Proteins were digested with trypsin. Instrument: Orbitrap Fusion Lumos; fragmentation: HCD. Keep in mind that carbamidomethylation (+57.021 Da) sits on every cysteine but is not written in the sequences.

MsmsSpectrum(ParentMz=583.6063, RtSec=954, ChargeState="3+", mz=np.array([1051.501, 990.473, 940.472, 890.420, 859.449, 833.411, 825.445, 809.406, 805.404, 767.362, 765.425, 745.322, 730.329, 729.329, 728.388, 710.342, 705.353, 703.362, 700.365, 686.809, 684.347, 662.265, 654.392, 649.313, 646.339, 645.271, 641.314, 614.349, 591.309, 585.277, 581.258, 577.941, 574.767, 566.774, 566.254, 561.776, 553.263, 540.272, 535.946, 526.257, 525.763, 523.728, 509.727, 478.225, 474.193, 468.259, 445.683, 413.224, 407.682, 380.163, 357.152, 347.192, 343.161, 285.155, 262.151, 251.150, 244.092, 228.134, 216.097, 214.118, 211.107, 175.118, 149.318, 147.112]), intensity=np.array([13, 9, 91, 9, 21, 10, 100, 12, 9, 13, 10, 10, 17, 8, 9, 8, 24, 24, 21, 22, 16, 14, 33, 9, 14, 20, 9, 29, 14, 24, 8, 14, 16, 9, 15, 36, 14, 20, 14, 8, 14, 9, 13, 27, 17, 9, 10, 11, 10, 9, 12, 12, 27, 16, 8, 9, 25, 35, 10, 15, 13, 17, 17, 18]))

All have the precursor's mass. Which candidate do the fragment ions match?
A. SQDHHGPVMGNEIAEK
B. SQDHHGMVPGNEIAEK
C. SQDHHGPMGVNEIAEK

C - SQDHHGPMGVNEIAEK. b and y ion matches: 11 for A, 9 for B and 13 for C.

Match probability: 0.99
Peaks accounted for: 147.112 -> y1, 216.097 -> b2, 347.192 -> y3, 380.163 -> b7^2, 445.683 -> b8^2, 474.193 -> b9^2, 523.728 -> b10^2, 641.314 -> y12^2, 645.271 -> b12^2, 662.265 -> b6, 703.362 -> y6, 767.362 -> y14^2, 859.449 -> y8
Likely interfering peptide: VQDPNPELQK/2 at m/z 584.30, with 228.134 -> b2, 343.161 -> b3, 614.349 -> y5, 825.445 -> y7, 940.472 -> y8